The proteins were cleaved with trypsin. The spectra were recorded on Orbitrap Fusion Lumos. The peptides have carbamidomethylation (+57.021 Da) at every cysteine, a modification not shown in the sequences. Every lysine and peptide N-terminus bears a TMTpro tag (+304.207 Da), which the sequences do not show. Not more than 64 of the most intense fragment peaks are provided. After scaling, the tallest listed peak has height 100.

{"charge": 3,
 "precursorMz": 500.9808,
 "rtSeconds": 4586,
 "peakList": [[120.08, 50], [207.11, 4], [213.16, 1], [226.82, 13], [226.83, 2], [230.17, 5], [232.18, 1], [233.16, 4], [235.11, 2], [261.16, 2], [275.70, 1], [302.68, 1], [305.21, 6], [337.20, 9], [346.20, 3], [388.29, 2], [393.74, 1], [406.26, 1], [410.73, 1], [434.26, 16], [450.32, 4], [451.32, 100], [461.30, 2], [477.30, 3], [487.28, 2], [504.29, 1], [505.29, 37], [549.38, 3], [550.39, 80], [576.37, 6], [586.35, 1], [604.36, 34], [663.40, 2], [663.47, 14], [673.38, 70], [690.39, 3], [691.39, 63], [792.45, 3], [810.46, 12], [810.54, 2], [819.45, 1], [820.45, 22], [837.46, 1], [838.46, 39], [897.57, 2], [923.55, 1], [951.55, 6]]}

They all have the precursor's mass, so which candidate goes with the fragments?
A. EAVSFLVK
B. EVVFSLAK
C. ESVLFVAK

EAVSFLVK (A). Ion types: b and y; matched: 12 for A, 2 for B and 2 for C.

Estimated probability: 0.99
Assignments:
- 451.32: y1
- 550.39: y2
- 673.38: b4-18
- 691.39: b4
- 120.08: immonium F
- 838.46: b5
- 505.29: b2
- 604.36: b3
- 820.45: b5-18
- 434.26: b1
- 663.47: y3
- 810.46: a5
- 951.55: b6
- 576.37: a3
- 305.21: intact tag
- 233.16: int FL-28
- 207.11: int SF-28
- 477.30: a2
- 663.40: a4
- 235.11: int SF
- 487.28: b2-18
- 261.16: int FL
- 810.54: y4
- 897.57: y5
- 406.26: a1
- 275.70: y2^2
- 923.55: a6
- 213.16: int LV
- 586.35: b3-18